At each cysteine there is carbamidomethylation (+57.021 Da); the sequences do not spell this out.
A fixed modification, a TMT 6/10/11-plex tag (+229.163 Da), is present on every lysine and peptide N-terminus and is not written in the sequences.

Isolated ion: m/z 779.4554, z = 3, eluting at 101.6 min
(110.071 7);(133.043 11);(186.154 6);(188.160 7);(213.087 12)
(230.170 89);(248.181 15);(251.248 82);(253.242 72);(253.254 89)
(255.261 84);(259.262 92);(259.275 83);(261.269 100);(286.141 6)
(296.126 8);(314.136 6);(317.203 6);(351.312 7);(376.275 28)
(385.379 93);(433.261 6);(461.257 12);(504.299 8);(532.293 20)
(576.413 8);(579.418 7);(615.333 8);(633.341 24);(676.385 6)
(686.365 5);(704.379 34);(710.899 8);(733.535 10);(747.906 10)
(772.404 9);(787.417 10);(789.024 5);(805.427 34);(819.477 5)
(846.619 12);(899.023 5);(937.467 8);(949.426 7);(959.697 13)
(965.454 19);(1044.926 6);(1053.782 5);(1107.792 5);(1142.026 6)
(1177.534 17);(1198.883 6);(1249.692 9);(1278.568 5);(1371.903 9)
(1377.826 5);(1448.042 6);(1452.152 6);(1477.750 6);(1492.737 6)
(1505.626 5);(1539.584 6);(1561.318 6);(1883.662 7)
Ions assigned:
y1 +K	376.275
y2 +K	733.535
y3 +L	846.619
y4 +L	959.697
y8	1371.903
b1 +S	317.203
b3 +GS	461.257
b4 +A	532.293
b5 +T	633.341
b6 +A	704.379
b7 +T	805.427
b8 +C	965.454
b10 +PD	1177.534
b5-H2O	615.333
b6-H2O	686.365
b7-H2O	787.417
a3	433.261
a4	504.299
a6	676.385
a8	937.467
int. PDT-H2O	296.126
int. PDT	314.136
C(cam) immonium	133.043
cleaved tag	230.170
Likeliest peptide: SGSATATCPDTVLLKK - 0.99
Chemical formula: C93[13C]12H181N22[15N]3O31S
Mass error: +2.3 ppm
Bonds covered: 12 of 15
Organism: Mytilus galloprovincialis
Stretches of unproven order: G2-S3, P9-D10, T11-V12

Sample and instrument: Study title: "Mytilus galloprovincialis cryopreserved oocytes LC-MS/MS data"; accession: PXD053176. Organism(s): Mytilus galloprovincialis. Conditions of this sample: material: oocytes; multiplexed conditions: seawater control, DMSO 1.5 M, ethylene glycol 1.5 M, each cryoprotectant with flash freezing or monitored slow freezing; fraction: 6. The protease here was trypsin. Acquired on LTQ Orbitrap Elite.